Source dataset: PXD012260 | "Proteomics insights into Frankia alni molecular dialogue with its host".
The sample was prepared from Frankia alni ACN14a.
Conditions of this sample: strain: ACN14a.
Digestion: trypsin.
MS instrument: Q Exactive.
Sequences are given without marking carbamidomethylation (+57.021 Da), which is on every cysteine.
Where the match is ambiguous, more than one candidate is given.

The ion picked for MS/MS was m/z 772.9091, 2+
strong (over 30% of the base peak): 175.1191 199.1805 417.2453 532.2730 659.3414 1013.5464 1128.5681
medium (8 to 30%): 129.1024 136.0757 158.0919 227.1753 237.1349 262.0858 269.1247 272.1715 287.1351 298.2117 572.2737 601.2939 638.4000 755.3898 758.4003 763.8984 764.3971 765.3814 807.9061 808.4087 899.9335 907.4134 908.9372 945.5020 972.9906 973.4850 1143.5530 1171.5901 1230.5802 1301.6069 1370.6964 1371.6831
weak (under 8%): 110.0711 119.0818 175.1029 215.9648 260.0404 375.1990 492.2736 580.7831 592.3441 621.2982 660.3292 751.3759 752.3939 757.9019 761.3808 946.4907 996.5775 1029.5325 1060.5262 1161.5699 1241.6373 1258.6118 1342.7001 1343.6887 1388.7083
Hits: {"LIASPRPYDDIER": "near certain"}
Precursor error: +2.7 ppm; Matched intensity: 60%; Source protein: 8-amino-7-oxononanoate synthase (FRAAL5974, Q0RD74); Position in protein: 341-353; Taxon: Frankia alni; Residues the ladder does not order: P5-R6, P7-D9, I11-E12
Fragment matches: 136.0757 imm. Y, 158.0919 y1-17, 175.1191 y1, 199.1805 a2, 227.1753 b2, 287.1351 y2-17, 298.2117 b3, 417.2453 y3, 532.2730 y4, 572.2737 y9-17^2, 580.7831 y9^2, 638.4000 b6, 763.8984 p-18^2, 764.3971 p-17^2, 907.4134 y7, 1013.5464 b9, 1128.5681 b10, 1143.5530 y9-17, 1230.5802 y10-17, 1301.6069 y11-17, 1342.7001 a12, 1370.6964 b12